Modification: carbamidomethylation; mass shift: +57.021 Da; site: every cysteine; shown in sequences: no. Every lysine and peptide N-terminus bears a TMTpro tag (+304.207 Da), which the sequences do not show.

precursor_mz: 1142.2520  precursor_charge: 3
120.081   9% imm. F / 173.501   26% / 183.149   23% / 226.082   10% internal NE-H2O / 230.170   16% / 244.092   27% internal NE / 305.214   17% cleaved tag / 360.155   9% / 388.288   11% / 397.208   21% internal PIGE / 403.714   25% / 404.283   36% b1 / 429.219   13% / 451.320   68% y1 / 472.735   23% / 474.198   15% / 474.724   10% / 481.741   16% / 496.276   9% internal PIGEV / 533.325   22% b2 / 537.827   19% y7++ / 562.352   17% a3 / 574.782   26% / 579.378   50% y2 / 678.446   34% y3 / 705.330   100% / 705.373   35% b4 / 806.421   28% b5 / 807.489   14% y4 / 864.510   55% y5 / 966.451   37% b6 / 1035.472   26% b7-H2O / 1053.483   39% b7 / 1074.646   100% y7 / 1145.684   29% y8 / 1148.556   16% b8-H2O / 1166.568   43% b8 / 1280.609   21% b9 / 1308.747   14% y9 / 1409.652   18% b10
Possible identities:
1) VEGDTCSLNEFTITGSTYAPIGEVQK (confidence 99%)
PTMs: only the fixed ones
Monoisotopic mass: 3423.7365 Da
Share of listed intensity explained: 72%
Bonds covered: 17 of 25
Precursor neutral mass: 3423.734 Da

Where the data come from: The sample material stems from Rattus norvegicus. Sample details: material: whole brain. The peptides come from proteins digested with trypsin. The mass spectrometer used was Orbitrap Fusion, with HCD as the fragmentation method.